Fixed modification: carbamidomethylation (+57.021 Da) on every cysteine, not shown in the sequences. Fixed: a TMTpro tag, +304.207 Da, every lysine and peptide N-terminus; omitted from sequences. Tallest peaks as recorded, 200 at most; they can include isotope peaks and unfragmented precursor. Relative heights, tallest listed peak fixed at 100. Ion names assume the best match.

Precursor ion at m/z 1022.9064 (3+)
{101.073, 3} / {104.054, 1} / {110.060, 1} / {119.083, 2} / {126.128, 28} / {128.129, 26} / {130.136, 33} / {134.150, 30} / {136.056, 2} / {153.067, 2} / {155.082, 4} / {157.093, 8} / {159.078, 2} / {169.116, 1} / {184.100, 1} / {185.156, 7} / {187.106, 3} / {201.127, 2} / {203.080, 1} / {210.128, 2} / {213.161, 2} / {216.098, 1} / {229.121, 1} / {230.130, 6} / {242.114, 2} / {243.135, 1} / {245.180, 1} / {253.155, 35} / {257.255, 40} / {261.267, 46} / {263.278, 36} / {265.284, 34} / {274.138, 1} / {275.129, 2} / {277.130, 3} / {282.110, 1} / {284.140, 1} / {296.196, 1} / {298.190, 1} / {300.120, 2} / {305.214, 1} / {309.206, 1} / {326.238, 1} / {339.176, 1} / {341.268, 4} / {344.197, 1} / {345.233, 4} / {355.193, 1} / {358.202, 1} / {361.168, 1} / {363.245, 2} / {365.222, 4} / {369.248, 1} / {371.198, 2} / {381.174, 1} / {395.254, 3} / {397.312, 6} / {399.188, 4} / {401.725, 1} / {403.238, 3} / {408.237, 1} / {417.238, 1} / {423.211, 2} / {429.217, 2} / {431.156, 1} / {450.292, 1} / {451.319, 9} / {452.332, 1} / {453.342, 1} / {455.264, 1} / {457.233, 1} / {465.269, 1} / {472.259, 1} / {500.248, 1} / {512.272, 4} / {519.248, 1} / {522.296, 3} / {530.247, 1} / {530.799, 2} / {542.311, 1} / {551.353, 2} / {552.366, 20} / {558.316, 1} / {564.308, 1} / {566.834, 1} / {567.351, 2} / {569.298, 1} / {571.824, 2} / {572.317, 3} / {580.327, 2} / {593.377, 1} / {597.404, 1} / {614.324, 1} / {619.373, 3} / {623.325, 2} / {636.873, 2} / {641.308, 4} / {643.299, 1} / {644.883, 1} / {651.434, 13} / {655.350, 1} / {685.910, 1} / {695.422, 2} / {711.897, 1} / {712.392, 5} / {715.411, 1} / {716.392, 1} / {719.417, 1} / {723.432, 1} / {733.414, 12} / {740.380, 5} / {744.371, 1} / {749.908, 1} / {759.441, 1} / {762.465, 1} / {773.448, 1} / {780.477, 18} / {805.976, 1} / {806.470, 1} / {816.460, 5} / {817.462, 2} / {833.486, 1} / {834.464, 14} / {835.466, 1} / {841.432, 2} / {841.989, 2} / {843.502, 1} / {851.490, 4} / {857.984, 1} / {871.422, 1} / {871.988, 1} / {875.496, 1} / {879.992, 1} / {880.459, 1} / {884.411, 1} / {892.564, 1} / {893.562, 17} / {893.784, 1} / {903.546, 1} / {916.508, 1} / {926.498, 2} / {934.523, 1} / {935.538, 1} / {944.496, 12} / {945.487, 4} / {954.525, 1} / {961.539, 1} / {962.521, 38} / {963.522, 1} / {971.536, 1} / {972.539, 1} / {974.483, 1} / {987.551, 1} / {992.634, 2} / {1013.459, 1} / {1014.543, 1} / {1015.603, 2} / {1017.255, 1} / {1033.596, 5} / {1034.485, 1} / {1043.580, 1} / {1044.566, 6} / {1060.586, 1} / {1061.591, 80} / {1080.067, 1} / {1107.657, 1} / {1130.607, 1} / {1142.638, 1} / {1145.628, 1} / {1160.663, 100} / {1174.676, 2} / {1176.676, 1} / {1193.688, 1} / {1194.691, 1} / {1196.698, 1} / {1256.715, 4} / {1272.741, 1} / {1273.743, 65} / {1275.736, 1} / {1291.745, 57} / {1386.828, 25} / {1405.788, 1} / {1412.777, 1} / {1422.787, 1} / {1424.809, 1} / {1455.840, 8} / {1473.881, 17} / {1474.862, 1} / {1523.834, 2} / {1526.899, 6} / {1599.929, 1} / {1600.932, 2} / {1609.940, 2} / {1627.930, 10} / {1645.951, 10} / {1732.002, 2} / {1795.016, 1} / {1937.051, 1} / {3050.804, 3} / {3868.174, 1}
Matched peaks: no assignments
Assignment: no peptide assigned

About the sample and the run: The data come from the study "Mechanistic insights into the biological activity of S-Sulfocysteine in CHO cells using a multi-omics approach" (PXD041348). The sample was prepared from Cricetulus griseus. Conditions of this sample: run type: fraction series; strain: CHO-K1 GS; material: cells; extract: tryptic peptides, high pH reversed-phase fraction; fraction: fraction 3. Digest: trypsin. The data come from timsTOF Pro.